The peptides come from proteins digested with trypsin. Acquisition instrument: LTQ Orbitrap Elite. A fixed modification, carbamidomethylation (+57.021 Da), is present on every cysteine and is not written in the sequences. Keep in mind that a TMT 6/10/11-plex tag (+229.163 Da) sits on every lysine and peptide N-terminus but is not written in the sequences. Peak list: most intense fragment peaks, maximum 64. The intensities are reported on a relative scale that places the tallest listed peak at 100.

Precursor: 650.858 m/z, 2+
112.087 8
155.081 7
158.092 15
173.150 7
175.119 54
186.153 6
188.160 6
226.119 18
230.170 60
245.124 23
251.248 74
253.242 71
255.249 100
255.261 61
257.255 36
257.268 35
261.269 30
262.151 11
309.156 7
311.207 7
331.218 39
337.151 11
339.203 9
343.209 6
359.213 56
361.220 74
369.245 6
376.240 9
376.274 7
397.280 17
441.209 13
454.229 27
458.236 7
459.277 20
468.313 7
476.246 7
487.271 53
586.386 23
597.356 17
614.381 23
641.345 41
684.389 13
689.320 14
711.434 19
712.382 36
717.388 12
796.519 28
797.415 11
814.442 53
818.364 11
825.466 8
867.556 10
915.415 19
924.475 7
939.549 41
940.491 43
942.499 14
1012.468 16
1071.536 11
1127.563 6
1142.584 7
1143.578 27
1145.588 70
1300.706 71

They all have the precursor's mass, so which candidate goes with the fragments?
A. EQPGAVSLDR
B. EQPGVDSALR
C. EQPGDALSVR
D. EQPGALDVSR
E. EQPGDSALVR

Option D. Matched b and y ions: 8 for A, 7 for B, 9 for C, 13 for D and 7 for E.

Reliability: very strong
Ion assignments: y3 at 361.220; p at 1300.706; cleaved tag at 230.170; b1 at 359.213; y1 at 175.119; b2 at 487.271; y8 at 814.442; b7 at 940.491; b4 at 641.345; a1 at 331.218; b5 at 712.382; int. PGALD at 454.229; y2-17 at 245.124; a2 at 459.277; int. PGA at 226.119; y1-17 at 158.092; y9 at 942.499; a5 at 684.389; y7 at 717.388; y8-17 at 797.415; y2 at 262.151; int. PGAL at 339.203; b6 at 825.466; Imm-R-17 at 112.087; y4-18 at 458.236; y4 at 476.246; y3-18 at 343.209